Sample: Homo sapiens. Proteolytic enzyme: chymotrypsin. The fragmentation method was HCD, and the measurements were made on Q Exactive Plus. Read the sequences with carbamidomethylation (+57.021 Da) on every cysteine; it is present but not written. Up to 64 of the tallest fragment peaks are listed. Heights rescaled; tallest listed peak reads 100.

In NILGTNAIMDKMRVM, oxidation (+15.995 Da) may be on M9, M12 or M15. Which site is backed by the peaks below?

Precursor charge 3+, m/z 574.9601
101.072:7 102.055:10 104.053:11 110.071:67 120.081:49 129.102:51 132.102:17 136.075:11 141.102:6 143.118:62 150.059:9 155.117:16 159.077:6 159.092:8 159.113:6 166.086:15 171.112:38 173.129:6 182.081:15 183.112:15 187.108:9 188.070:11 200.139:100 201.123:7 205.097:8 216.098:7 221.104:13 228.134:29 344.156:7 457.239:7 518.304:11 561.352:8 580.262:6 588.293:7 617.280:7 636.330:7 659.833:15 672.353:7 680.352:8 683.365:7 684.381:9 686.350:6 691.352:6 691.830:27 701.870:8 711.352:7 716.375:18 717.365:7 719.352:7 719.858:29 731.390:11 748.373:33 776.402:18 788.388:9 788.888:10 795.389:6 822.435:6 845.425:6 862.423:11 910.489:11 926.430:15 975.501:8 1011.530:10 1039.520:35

The peptide is NILGTNAIMDKM[Oxidation]RVM; the site is M12. Looking at y(5) at 680.352 and y(6) at 795.389, the match is with M12, not with M9. On the basis of y(1) at 150.059 and b(12)++ at 659.833, the site that fits is M12, not M15.

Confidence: 98%
Ions assigned:
104.05  Imm-M
150.06  y(1)
200.14  a(2)
228.13  b(2)
344.16  int(GTNA)
659.83  b(12)++
680.35  y(5)
684.38  b(7)
691.83  y(12)++
716.38  y(13)-CH4SO++
731.39  y(6)-CH4SO
748.37  y(13)++
795.39  y(6)
910.49  b(9)-H2O
926.43  y(7)
1039.52  y(8)